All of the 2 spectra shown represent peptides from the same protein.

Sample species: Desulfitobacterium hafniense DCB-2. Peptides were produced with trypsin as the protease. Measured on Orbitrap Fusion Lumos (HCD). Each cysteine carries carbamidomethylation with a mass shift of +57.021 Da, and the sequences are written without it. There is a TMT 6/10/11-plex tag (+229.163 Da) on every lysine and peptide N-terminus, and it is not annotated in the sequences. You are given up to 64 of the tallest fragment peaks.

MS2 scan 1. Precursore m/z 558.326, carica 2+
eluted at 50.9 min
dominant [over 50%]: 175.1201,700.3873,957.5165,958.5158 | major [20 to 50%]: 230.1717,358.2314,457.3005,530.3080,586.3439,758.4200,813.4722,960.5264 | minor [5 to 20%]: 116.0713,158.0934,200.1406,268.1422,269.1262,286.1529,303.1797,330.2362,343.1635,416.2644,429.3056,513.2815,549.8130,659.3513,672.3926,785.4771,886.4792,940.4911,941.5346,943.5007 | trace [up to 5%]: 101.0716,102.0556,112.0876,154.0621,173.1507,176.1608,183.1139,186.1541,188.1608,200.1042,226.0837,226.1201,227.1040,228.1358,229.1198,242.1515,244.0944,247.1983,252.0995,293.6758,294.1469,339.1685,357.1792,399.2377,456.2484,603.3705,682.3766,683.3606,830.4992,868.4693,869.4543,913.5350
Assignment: QVENIQR
Confidence: 99%
Other contenders: none
Identified fragments:
- b4, 700.3873
- y1, 175.1201
- b3, 586.3439
- b1, 358.2314
- tag ion, 230.1717
- b2, 457.3005
- b5, 813.4722
- y6, 758.4200
- y4, 530.3080
- y2-NH3, 286.1529
- a1, 330.2362
- a5, 785.4771
- y5, 659.3513
- a4, 672.3926
- int(VEN), 343.1635
- y1-NH3, 158.0934
- y4-NH3, 513.2815
- precursor-NH3++, 549.8130
- y2, 303.1797
- a2, 429.3056
- y3, 416.2644
- int(NI-CO), 200.1406
- b6, 941.5346
- int(EN), 244.0944
- Imm-Q, 101.0716
- b4-NH3, 683.3606
- int(VE), 229.1198
- int(EN-H2O), 226.0837
- Imm-R-NH3, 112.0876
- y3-NH3, 399.2377
- int(NI), 228.1358
- int(VENI), 456.2484
- int(IQ), 242.1515
- int(ENI-H2O), 339.1685
- a6, 913.5350
- int(ENI), 357.1792
- Imm-E, 102.0556
- b4-H2O, 682.3766

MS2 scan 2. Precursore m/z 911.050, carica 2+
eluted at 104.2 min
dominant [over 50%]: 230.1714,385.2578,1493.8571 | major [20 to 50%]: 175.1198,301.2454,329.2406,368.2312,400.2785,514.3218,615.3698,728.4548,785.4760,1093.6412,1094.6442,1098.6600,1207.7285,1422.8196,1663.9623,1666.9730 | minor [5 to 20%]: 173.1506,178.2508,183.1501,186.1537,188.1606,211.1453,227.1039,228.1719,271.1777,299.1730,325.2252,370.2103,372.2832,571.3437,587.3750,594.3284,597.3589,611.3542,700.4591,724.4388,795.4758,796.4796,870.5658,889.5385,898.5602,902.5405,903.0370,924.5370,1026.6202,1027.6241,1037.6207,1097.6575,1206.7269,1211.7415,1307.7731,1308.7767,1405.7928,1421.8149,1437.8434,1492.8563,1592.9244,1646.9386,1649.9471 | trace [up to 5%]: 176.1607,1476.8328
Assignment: VANTIGLQALPEPLR
Confidence: 99%
Other contenders: none
Identified fragments:
- tag ion, 230.1714
- y3, 385.2578
- a1, 301.2454
- b1, 329.2406
- y3-NH3, 368.2312
- b4, 615.3698
- y1, 175.1198
- b6, 785.4760
- b3, 514.3218
- y10, 1093.6412
- b2, 400.2785
- b5, 728.4548
- y5, 611.3542
- b8 M+1, 1027.6241
- b8, 1026.6202
- b7, 898.5602
- int(LP-CO), 183.1501
- b9, 1097.6575
- y14, 1492.8563
- int(LP), 211.1453
- a4, 587.3750
- precursor-NH3++ M+1, 903.0370
- int(PE), 227.1039
- y5-NH3, 594.3284
- int(GLQA), 370.2103
- y11, 1206.7269
- y13, 1421.8149
- y2-NH3, 271.1777
- a5, 700.4591
- y7, 795.4758
- b4-H2O, 597.3589
- precursor-NH3++, 902.5405
- a2, 372.2832
- int(GLQ), 299.1730
- a7, 870.5658
- y6, 724.4388

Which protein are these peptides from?
Probable cell division protein WhiA (whiA, B8FXW4).

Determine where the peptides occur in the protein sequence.
QVENIQR (241-247), VANTIGLQALPEPLR (248-262).

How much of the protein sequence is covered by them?
They cover 7% of the protein, 22 of its 317 residues.